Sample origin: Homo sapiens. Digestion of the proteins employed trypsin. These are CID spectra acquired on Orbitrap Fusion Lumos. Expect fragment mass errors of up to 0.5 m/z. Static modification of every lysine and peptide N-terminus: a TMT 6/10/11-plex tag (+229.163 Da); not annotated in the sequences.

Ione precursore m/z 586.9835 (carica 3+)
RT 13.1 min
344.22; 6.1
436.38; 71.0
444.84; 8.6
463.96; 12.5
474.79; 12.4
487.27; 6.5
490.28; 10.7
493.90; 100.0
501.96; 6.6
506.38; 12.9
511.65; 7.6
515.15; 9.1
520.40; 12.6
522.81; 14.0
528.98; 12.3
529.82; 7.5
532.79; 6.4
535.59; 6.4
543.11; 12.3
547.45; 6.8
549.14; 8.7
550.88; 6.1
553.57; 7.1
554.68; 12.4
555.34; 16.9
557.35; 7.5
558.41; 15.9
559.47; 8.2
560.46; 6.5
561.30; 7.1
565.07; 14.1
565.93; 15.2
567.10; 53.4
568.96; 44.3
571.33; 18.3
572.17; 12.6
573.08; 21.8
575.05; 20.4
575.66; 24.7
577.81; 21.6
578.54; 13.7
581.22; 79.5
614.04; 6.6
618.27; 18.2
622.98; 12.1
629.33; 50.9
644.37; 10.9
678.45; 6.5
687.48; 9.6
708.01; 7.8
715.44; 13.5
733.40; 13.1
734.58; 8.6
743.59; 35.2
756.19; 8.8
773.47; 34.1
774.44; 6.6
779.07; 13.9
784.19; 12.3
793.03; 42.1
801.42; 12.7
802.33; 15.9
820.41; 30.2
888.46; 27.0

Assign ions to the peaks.
- y8²⁺, 436.38
- b5²⁺, 444.84
- y9²⁺, 493.90
- b6²⁺, 522.81
- y10²⁺, 558.41
- prec-H2O³⁺, 581.22
- y11²⁺, 622.98
- b3, 644.37
- y12-H2O²⁺, 678.45
- y12²⁺, 687.48
- b10²⁺, 708.01
- y7, 715.44
- b11²⁺, 743.59
- b4, 773.47
- b4 13C, 774.44
- b12²⁺, 793.03
- b5, 888.46

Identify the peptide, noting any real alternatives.
  REEEDREVAAAVR 0.99

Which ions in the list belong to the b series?
b3, b4, b5, b6, b10, b11 and b12.

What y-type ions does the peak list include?
y7, y8, y9, y10, y11 and y12.

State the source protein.
E3 ubiquitin-protein ligase ZNF598 (ZNF598, Q86UK7), residues 338 to 350.

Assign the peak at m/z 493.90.
Identity of m/z 493.90: y9²⁺ - the last 9 residues (DREVAAAVR), charge 2+.